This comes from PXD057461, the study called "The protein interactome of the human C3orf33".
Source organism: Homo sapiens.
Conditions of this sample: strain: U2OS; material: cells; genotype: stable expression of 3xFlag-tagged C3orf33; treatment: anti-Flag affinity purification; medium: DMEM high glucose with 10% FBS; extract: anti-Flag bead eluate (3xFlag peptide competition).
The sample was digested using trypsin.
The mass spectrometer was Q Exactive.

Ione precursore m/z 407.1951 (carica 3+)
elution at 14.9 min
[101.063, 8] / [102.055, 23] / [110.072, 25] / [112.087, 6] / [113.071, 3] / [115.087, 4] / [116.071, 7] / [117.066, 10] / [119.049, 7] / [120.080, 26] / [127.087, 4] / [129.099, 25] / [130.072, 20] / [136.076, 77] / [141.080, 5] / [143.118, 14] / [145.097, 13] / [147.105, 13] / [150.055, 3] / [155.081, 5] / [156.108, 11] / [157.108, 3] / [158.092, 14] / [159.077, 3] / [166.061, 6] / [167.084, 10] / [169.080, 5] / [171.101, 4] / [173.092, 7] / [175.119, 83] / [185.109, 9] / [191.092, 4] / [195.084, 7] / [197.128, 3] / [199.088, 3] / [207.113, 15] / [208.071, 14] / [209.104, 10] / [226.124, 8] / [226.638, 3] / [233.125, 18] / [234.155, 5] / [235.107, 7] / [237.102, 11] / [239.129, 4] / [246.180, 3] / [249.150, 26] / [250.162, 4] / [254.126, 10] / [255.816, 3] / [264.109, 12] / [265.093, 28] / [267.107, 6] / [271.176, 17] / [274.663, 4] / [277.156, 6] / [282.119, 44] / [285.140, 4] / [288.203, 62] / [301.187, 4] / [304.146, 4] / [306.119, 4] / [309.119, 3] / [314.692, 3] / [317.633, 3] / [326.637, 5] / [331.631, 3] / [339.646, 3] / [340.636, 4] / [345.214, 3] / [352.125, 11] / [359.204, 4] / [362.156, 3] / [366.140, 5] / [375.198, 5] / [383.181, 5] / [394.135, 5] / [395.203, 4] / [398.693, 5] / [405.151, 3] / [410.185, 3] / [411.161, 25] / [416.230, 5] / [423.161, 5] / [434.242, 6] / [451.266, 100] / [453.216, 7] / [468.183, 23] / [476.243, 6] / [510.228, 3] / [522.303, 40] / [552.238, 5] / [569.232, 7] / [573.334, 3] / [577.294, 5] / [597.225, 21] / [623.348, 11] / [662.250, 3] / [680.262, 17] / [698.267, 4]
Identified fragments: 102.06 (E immonium) | 110.07 (H immonium) | 112.09 (R-NH3 immonium) | 117.07 (a1) | 136.08 (Y immonium) | 145.10 (int. TA-CO) | 155.08 (int. TA-H2O) | 157.11 (y1-H2O) | 158.09 (y1-NH3) | 173.09 (int. TA) | 175.12 (y1) | 207.11 (int. AY-CO) | 235.11 (int. AY) | 254.13 (a2) | 264.11 (b2-H2O) | 267.11 (int. HE) | 271.18 (y2-NH3) | 277.16 (int. YI) | 282.12 (b2) | 288.20 (y2) | 340.64 (b6-H2O^2+) | 411.16 (b3) | 434.24 (y3-NH3) | 451.27 (y3) | 468.18 (b4) | 522.30 (y4) | 569.23 (a5) | 597.23 (b5) | 623.35 (y5) | 680.26 (b6-H2O) | 698.27 (b6)
Best hit: (cam)-SHEGETAYIR (0.45) / SH(cam)EGETAYIR (0.30)